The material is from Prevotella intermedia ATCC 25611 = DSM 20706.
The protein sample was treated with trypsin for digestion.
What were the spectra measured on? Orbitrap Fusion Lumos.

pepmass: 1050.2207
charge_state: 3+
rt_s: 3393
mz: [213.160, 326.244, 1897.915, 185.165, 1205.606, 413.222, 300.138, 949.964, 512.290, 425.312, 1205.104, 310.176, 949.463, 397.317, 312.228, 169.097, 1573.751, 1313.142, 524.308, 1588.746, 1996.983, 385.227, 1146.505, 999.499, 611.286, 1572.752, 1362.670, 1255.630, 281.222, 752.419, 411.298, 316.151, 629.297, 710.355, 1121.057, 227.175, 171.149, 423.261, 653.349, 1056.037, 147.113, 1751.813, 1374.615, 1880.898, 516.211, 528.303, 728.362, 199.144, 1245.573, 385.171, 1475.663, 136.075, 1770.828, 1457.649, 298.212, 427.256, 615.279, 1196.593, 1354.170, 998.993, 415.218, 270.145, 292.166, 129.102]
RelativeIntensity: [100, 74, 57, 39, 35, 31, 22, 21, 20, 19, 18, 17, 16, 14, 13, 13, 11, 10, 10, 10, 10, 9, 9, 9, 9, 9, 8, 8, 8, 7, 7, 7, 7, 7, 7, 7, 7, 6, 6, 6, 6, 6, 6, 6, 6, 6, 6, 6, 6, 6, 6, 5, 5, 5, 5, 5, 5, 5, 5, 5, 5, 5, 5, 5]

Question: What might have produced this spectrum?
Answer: VLLVVDTPAMLVPLDEYREQDVETLYK (very strong)

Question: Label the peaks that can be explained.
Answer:
- 213.160: b2
- 326.244: b3
- 1897.915: y15
- 185.165: a2
- 1205.606: y20++ isotope
- 413.222: internal-PAML
- 300.138: internal-PAM
- 949.964: y15++ isotope
- 512.290: internal-PAMLV
- 425.312: b4
- 1205.104: y20++
- 310.176: y2
- 949.463: y15++
- 397.317: a4
- 312.228: internal-LVV
- 169.097: internal-PA
- 1573.751: y12 isotope
- 1313.142: y22++
- 524.308: y4
- 1996.983: y16
- 999.499: y16++ isotope
- 1572.752: y12
- 1362.670: y23++
- 1255.630: y21++
- 752.419: y6
- 316.151: internal-VDT
- 1121.057: y18++
- 227.175: internal-LL
- 171.149: internal-VV-CO
- 423.261: y3
- 653.349: y5
- 147.113: y1
- 1880.898: y15-NH3
- 199.144: internal-VV
- 385.171: internal-DTPA
- 136.075: imm(Y)
- 427.256: internal-LVVD
- 1196.593: y20-NH3++
- 1354.170: y23-NH3++
- 998.993: y16++
- 415.218: internal-VVDT
- 270.145: internal-TPA
- 292.166: y2-H2O
- 129.102: y1-H2O

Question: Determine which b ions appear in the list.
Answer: b2, b3 and b4.

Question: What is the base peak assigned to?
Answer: At m/z 213.160 the ion is b2, which denotes the first 2 residues (VL), charge 1+.

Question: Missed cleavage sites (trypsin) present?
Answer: Yes, 1: after R18.